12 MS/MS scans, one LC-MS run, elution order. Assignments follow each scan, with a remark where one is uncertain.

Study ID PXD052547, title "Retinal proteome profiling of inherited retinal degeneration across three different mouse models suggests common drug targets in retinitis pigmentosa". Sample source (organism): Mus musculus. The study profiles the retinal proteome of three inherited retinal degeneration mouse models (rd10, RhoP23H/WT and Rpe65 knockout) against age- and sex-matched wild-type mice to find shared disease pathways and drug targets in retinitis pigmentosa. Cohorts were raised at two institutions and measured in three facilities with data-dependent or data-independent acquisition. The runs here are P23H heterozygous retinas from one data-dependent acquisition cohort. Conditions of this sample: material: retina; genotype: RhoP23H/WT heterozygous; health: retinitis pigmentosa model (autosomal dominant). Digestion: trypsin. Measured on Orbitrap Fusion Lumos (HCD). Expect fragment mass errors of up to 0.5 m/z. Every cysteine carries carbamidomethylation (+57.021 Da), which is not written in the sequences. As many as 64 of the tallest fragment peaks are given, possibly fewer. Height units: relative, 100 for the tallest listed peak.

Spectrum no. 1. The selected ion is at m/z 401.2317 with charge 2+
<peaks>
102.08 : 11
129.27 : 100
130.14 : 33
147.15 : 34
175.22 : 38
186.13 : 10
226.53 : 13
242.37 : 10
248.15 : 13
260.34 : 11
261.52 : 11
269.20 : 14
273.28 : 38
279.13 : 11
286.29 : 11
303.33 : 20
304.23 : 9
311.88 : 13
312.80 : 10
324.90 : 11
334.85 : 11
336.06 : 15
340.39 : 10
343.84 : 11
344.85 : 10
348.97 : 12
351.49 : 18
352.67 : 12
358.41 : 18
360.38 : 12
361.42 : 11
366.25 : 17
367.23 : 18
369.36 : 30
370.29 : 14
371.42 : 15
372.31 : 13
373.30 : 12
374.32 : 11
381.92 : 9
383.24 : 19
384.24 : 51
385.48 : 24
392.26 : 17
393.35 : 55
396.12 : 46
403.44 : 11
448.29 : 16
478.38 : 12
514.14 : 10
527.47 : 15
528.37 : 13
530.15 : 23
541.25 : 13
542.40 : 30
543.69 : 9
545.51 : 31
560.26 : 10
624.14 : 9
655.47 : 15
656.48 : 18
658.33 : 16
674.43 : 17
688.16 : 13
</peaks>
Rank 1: no reliable match

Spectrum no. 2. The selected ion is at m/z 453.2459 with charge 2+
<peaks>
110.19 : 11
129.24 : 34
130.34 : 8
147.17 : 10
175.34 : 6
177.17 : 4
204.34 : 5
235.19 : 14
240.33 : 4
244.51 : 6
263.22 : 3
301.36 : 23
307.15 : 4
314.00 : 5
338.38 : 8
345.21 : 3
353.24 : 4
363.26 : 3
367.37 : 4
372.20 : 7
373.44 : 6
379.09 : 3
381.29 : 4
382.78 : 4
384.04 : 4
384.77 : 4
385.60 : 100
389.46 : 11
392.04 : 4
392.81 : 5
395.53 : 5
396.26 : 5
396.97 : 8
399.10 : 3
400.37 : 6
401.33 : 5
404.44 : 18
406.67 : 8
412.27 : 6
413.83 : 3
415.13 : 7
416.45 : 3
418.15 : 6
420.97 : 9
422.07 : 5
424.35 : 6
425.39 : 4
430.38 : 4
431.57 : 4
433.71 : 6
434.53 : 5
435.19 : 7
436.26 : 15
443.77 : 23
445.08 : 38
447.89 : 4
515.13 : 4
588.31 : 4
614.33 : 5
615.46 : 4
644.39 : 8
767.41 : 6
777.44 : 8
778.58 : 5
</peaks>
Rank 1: KYNQAPGK - high, 99%
Fragment annotation: {"129.24": "y1-H2O", "301.36": "y3", "389.46": "y7++ or b3-NH3", "147.17": "y1", "777.44": "y7", "372.20": "y4", "778.58": "y7 13C", "614.33": "y6", "588.31": "b5-NH3"}

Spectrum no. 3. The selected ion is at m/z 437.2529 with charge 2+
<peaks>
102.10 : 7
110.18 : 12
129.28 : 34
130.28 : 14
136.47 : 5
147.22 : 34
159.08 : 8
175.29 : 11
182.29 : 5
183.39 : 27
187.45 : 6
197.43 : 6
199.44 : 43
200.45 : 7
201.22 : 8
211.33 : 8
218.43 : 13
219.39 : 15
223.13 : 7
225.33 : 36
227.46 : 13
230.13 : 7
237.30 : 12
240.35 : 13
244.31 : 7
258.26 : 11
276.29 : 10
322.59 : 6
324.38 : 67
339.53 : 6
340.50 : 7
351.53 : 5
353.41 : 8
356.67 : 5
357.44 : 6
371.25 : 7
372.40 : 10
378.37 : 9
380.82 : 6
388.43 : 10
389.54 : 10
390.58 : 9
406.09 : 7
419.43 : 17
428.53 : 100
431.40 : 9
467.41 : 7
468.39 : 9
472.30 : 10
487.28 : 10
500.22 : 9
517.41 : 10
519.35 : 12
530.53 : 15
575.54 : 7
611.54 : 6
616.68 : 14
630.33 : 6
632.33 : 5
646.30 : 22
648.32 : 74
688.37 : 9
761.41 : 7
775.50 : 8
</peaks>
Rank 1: none found

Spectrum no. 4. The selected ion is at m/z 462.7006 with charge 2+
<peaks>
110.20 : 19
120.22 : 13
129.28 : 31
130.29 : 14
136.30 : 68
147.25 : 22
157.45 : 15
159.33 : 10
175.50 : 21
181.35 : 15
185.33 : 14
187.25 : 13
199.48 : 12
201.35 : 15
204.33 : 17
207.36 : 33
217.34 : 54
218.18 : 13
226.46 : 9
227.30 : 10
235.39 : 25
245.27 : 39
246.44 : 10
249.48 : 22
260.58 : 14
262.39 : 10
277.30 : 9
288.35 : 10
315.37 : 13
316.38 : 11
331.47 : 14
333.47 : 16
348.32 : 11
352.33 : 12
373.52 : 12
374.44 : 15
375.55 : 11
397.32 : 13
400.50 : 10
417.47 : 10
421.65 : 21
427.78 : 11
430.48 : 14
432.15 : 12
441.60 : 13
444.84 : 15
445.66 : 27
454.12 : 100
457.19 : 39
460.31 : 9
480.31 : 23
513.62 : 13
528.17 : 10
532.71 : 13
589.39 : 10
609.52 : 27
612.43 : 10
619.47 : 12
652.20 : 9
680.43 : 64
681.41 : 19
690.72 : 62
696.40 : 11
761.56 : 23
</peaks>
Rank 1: DEAEFEGK - high, 99%
Fragment annotation: {"454.12": "precursor-H2O++", "680.43": "y6", "217.34": "a2", "245.27": "b2", "129.28": "y1-H2O", "609.52": "y5", "480.31": "y4", "147.25": "y1", "681.41": "y6 13C", "204.33": "y2", "333.47": "y3", "120.22": "F immonium", "315.37": "y3-H2O", "288.35": "a3", "227.30": "b2-H2O"}

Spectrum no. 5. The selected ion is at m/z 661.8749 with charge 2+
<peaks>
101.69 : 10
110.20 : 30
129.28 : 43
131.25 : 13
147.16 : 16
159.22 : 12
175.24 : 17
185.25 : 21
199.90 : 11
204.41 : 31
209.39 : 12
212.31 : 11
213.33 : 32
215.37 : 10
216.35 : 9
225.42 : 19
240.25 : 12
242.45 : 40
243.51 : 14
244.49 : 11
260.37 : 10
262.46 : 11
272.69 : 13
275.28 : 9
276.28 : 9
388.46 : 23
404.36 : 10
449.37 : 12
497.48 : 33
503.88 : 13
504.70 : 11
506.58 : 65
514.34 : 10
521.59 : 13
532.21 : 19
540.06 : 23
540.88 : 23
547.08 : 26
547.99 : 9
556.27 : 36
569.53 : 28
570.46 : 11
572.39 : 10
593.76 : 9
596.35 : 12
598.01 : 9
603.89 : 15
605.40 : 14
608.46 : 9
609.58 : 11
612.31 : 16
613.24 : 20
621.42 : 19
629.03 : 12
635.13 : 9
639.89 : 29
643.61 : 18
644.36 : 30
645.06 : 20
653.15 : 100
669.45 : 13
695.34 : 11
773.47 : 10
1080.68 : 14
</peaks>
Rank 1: unidentified

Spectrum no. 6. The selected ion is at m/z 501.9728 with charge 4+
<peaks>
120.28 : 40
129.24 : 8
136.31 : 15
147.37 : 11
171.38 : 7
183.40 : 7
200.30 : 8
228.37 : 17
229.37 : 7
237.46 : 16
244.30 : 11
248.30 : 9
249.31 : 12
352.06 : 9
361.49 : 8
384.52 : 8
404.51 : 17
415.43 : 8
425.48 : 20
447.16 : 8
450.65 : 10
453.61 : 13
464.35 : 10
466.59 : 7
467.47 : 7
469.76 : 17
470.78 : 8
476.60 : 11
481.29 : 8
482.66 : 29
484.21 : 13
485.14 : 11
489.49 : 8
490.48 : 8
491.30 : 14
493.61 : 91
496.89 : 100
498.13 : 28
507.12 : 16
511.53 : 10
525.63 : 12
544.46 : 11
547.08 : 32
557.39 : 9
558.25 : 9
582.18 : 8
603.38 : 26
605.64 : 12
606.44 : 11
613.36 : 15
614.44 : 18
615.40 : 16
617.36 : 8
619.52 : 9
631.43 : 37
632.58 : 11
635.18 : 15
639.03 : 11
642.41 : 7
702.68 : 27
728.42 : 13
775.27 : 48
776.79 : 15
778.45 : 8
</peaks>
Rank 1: REEESFNTYFSSEHSR - high, 99%
Fragment annotation: {"120.28": "F immonium", "631.43": "b5", "425.48": "y7++", "614.44": "y10++ or b5-NH3", "507.12": "y8++", "613.36": "b5-H2O", "136.31": "Y immonium", "544.46": "b4", "244.30": "y2-H2O", "632.58": "b5 13C", "557.39": "y9++", "415.43": "b3", "778.45": "b6", "129.24": "a1", "617.36": "y15+++", "200.30": "y3++"}

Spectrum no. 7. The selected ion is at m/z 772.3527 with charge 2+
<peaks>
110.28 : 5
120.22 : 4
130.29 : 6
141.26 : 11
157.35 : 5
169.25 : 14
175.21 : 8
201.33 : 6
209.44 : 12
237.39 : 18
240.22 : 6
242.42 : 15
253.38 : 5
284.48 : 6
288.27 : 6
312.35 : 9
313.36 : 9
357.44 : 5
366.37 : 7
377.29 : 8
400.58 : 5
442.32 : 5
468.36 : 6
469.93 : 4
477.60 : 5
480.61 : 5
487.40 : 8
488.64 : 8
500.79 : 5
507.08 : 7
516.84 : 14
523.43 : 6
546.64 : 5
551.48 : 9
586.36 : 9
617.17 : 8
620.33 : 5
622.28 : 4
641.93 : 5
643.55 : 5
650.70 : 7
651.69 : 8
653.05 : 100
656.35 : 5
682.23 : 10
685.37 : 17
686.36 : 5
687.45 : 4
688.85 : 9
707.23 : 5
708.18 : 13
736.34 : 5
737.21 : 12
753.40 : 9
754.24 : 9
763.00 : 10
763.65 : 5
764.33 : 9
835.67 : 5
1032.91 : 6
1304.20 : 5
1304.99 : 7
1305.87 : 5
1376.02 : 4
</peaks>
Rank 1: APAPGEGEGASWVCR - high, 99%
Fragment annotation: {"653.05": "y12++", "169.25": "b2", "737.21": "y14++", "141.26": "a2", "764.33": "precursor-NH3++", "175.21": "y1", "366.37": "a5", "523.43": "b6", "240.22": "b3", "707.23": "y5", "620.33": "y4"}

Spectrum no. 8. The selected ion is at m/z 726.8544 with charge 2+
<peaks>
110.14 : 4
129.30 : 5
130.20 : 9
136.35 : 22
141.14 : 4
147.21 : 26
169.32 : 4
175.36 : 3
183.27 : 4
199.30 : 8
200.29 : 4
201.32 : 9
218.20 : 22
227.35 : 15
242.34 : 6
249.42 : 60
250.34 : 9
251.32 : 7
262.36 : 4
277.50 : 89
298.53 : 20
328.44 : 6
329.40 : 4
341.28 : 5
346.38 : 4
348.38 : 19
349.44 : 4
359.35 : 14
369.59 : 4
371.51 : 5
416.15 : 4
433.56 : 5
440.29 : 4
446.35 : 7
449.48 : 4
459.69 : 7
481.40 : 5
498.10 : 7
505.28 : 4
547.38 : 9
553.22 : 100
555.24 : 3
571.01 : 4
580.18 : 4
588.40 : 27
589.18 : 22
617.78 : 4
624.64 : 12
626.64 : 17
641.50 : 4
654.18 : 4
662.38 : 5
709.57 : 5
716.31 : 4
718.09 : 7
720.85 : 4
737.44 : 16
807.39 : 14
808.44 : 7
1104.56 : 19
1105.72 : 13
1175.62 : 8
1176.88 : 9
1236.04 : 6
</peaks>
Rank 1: unidentified

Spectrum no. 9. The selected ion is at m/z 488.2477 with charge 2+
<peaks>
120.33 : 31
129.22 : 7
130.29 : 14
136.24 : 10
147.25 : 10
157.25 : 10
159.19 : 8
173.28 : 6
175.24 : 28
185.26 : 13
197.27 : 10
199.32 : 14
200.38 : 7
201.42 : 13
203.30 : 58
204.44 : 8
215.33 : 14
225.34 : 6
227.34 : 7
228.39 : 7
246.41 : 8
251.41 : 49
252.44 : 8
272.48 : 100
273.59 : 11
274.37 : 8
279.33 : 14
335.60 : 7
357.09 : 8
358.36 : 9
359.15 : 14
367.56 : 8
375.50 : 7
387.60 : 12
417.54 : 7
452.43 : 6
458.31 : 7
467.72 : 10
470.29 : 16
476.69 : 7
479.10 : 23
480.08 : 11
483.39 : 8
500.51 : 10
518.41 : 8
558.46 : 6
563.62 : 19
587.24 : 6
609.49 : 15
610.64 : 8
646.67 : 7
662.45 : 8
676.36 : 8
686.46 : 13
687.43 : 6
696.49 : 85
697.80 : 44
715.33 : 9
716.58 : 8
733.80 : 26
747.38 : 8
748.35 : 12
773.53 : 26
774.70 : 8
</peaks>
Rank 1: TTSWLDPR - medium, 80%; alternatively TTSWIDPR - very low, 5%
Fragment annotation, taking the likeliest candidate: {"272.48": "y2", "203.30": "b2", "175.24": "y1 or a2", "773.53": "y6", "185.26": "b2-H2O", "686.46": "y5", "387.60": "y6++ or y3", "157.25": "y1-H2O", "500.51": "y4", "159.19": "W immonium", "774.70": "y6 13C", "483.39": "y4-NH3", "458.31": "b4-H2O", "687.43": "y5 13C"}

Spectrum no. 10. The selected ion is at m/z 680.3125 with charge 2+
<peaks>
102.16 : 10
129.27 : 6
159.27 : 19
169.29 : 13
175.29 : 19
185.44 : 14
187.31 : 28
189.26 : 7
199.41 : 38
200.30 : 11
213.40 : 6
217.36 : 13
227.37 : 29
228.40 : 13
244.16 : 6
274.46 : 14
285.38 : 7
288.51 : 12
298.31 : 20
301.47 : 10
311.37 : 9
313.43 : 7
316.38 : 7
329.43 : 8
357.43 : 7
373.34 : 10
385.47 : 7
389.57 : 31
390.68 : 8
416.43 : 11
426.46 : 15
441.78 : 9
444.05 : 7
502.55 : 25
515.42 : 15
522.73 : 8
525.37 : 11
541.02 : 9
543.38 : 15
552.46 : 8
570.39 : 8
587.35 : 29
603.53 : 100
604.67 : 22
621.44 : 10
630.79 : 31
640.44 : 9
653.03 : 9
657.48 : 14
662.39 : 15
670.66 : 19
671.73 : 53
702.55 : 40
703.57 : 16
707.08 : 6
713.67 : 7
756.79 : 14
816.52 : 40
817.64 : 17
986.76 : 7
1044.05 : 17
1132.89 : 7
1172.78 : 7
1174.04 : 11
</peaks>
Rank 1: unidentified

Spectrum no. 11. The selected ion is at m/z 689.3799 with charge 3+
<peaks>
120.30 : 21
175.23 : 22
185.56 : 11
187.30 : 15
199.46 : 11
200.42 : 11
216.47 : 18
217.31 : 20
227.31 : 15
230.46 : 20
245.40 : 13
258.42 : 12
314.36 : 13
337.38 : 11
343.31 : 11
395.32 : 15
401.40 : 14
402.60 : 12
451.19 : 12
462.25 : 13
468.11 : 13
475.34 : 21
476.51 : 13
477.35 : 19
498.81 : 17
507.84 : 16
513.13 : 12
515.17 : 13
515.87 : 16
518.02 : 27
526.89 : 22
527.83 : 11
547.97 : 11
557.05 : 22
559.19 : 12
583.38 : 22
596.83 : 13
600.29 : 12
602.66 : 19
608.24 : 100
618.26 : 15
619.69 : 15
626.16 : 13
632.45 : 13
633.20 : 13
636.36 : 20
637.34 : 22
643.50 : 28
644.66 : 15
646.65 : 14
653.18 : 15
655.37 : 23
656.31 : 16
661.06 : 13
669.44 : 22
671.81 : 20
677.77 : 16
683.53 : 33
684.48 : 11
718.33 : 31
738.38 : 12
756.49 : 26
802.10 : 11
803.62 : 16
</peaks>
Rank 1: DTRSESLEIPVNVILPQR - very low, 30%; alternatively another sequence or form - medium, 70%
Fragment annotation: {"608.24": "y5-H2O", "683.53": "precursor-H2O+++", "175.23": "y1", "187.30": "b3++", "395.32": "b7++", "513.13": "y4"}

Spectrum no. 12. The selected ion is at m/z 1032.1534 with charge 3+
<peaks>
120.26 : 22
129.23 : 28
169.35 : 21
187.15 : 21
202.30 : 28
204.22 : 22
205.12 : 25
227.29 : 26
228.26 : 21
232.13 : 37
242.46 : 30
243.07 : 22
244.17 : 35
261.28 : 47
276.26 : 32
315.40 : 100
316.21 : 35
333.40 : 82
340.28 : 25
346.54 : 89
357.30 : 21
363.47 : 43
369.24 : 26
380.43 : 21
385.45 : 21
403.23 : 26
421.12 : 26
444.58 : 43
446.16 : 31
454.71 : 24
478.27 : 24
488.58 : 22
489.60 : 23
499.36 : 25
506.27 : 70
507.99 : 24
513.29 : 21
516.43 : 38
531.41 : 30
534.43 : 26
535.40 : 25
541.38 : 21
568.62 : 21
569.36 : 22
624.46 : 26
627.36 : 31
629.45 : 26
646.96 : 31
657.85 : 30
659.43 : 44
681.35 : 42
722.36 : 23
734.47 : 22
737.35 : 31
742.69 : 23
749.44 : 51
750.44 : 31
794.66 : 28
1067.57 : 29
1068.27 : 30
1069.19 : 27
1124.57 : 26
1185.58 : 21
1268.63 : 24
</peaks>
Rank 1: CANCPYLGMPAFKPGEQVLLSNSNLQDA - fairly high, 90%
Fragment annotation: {"333.40": "y3", "506.27": "b4", "232.13": "b2", "446.16": "y4", "1067.57": "b9 or b19++", "629.45": "y6-H2O", "205.12": "y2", "478.27": "a4", "120.26": "F immonium", "204.22": "a2", "187.15": "y2-H2O"}